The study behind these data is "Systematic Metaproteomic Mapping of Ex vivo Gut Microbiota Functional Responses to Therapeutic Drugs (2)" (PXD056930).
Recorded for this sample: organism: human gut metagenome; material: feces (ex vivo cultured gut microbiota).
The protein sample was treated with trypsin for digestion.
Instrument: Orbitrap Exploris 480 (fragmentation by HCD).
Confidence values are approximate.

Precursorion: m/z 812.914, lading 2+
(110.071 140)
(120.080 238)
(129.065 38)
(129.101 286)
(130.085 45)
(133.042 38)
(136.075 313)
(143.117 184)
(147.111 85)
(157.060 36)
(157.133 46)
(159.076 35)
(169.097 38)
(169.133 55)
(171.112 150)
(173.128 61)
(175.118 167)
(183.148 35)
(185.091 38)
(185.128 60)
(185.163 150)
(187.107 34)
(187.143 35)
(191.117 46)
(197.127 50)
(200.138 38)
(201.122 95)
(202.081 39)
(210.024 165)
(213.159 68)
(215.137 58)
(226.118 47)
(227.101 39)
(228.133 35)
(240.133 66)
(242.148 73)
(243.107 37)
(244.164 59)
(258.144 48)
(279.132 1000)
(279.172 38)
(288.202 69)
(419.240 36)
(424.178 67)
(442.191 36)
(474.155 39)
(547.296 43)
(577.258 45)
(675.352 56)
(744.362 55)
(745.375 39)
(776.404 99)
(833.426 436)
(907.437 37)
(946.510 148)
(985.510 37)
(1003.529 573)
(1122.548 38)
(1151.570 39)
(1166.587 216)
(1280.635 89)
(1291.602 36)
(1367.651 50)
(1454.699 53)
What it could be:
* GLSSNYGLGTQQMLR: highly likely, 90%
PTMs: none
Elemental formula: C68H113N21O23S
Calculated mass: 1623.8039 Da
Matched intensity: 46%
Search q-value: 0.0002
Neutral mass: 1623.813 Da
Annotated peaks: 136.075 is imm. Y, 143.117 is a2, 159.076 is internal GT, 171.112 is b2, 173.128 is internal LS-CO, 175.118 is y1, 201.122 is internal LS, 202.081 is internal SN, 228.133 is internal GLG, 240.133 is b3-H2O, 258.144 is b3, 288.202 is y2, 419.240 is y3, 442.191 is b5-NH3, 547.296 is y4, 675.352 is y5, 776.404 is y6, 833.426 is y7, 946.510 is y8, 985.510 is y9-H2O, 1003.529 is y9, 1166.587 is y10, 1280.635 is y11, 1454.699 is y13